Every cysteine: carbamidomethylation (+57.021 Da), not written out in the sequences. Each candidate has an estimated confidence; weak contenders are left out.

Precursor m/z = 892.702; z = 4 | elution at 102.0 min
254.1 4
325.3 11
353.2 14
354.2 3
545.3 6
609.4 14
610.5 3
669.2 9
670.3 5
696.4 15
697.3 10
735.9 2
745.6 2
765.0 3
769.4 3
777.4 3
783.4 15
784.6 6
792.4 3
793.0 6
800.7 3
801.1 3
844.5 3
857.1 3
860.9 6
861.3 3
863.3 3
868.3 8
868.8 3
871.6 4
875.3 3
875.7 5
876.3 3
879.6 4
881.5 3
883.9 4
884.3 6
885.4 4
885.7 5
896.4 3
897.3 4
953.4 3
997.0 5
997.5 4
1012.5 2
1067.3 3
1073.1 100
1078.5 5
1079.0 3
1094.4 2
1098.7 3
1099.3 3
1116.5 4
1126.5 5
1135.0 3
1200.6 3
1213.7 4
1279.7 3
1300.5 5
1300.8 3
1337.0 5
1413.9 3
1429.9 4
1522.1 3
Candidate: VPGVPSGTSDLRPGNYLAPIYLSSDDLSSPTHVR (high, 99%)
Cleavages seen: 9 of 33 | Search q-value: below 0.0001 | From protein: Uncharacterized protein (AB1Y20_013583, A0AB34IFI7) | Organism: Prymnesium parvum | Neutral mass: 3566.779 Da | Residues whose order the peaks leave open: V1-G3, P5-D10, L11-L22, P30-R34
Peaks accounted for: 783.4 (y7+), 696.4 (y6+), 609.4 (y5+), 353.2 (b4+), 325.3 (a4+), 784.6 (y7+ isotope), 1126.5 (y10+), 1300.5 (y12+), 254.1 (b3+), 897.3 (b10+), 354.2 (b4+ isotope), 896.4 (y8+), 610.5 (y5+ isotope)

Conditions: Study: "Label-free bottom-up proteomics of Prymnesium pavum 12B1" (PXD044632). Sample: Prymnesium parvum. Conditions of this sample: strain: 12B1; material: lyophilized cell pellet; extract: tryptic peptides (urea/SDS lysate). Proteolytic enzyme: trypsin. How were the spectra acquired? On Orbitrap Fusion, using CID. Fragments were measured at unit resolution, so match them within 0.5 m/z.